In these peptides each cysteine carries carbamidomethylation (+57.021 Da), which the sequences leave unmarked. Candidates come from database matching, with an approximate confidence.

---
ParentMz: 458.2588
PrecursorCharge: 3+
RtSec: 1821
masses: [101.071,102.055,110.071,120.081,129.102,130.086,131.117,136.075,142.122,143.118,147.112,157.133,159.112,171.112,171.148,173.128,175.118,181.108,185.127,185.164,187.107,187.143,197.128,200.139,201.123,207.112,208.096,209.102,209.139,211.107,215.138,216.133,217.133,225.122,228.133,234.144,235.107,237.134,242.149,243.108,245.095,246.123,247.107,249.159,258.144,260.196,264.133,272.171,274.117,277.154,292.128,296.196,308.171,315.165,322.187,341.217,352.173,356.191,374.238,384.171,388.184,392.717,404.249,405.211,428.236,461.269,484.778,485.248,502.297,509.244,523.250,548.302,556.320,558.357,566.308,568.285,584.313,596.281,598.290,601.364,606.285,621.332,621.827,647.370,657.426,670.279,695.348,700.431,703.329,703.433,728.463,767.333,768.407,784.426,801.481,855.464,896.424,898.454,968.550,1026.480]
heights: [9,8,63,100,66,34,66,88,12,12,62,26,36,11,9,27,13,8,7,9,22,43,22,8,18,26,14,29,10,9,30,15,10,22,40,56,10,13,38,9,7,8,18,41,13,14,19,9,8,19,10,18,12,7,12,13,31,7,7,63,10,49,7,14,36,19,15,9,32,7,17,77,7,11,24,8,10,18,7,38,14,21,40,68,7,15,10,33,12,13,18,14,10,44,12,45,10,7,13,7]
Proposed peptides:
  IQYLAHVSGGLSK (prob. 99%)
Mods: none; Chemical formula: C62H101N17O18; Calculated mass: 1371.7510 Da; Explained intensity: 45%; Cleavages seen: 10 of 12; Source protein: Myosin heavy chain, striated muscle-like isoform X1 (LOC116299520, A0A6P8IE54); Residues: 187-199; Neutral mass: 1371.755 Da; Cleavage: one end was not made by the enzyme; Order not fixed by the main ion series: I1-Q2, G10-L11
Peaks accounted for:
136.075,Imm-Y
548.302,y6
647.370,y7
129.102,y1-H2O
110.071,Imm-H
147.112,y1
234.144,y2
392.717,y8^2
855.464,y9
784.426,y8
621.827,y12-NH3^2
228.133,internal-GGL
242.149,b2
428.236,y9^2
130.086,y1-NH3
566.308,y11^2
225.122,b2-NH3
621.332,y12-H2O^2
461.269,y5
484.778,y10^2
216.133,y2-H2O
405.211,b3
968.550,y10
258.144,internal-GLS
308.171,internal-AHV
322.187,internal-LAH
388.184,b3-NH3
101.071,Imm-Q
485.248,internal-YLAH
404.249,y4
315.165,internal-SGGL

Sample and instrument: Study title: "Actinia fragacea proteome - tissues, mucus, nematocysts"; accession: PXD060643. This sample is of Actinia fragacea origin. The sample: extract: SDT buffer protein extract, trypsin digest. Enzymatic digestion was performed using trypsin. The peptides were measured on Q Exactive HF.